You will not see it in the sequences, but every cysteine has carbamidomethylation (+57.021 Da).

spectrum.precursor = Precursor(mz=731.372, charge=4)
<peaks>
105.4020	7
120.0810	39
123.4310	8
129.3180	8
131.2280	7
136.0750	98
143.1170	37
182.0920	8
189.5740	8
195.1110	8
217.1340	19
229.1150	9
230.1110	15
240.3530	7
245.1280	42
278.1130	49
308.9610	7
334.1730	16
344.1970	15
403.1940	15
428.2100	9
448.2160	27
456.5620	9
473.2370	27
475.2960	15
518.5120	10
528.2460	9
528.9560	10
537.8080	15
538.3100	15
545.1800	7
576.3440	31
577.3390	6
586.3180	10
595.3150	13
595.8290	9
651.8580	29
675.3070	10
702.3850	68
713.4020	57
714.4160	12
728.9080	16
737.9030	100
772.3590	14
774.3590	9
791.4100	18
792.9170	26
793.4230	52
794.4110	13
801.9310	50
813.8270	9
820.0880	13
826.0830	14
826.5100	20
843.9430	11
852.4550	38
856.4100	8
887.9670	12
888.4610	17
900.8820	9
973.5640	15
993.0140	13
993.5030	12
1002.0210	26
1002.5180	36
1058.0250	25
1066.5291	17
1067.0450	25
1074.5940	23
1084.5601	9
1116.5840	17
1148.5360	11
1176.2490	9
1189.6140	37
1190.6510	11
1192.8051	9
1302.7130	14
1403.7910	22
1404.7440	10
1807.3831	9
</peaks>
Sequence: GLYNPFVEGGNATQATLDTFLHTATRK
Match confidence: near certain, 99%
PTMs: none; Molecular formula: C130H200N36O41; Matched intensity: 77%; Bond coverage: 17 of 26; Precursor neutral mass: 2921.459 Da; Order taken from the database: G1-Y3, F6-V7, G9-N11, F20-L21, A24-K27
Peak labels: 737.9030 y13++, 136.0750 imm. Y, 702.3850 y12++, 713.4020 y6, 793.4230 y22+++, 801.9310 y14++, 278.1130 YN internal, 245.1280 PF internal, 120.0810 imm. F, 852.4550 y15++, 143.1170 a2, 1189.6140 y10, 1002.5180 y19++ M+1, 576.3440 y5, 651.8580 y11++, 448.2160 b4, 473.2370 PFVE internal, 792.9170 y14-H2O++, 1002.0210 y19++, 1058.0250 y20-NH3++, 1074.5940 y9, 1403.7910 y12, 217.1340 PF-CO internal, 791.4100 b7, 888.4610 y16++ M+1, 1066.5291 y20++, 728.9080 y13-H2O++, 334.1730 b3, 538.3100 y9++ M+1, 973.5640 y8, 475.2960 y4, 537.8080 y9++, 230.1110 TQ internal, 344.1970 PFV internal, 1302.7130 y11, 993.0140 y19-H2O++, 595.3150 y10++, 993.5030 y19-NH3++, 887.9670 y16++, 843.9430 y15-NH3++, 1148.5360 b11, 586.3180 y10-H2O++, 675.3070 b6-NH3, 528.2460 b5-NH3

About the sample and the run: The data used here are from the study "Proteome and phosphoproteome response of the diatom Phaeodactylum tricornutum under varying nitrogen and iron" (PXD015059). Sample conditions: organism: Phaeodactylum tricornutum; material: cells. The proteins underwent trypsin digestion. The data come from LTQ Orbitrap Velos.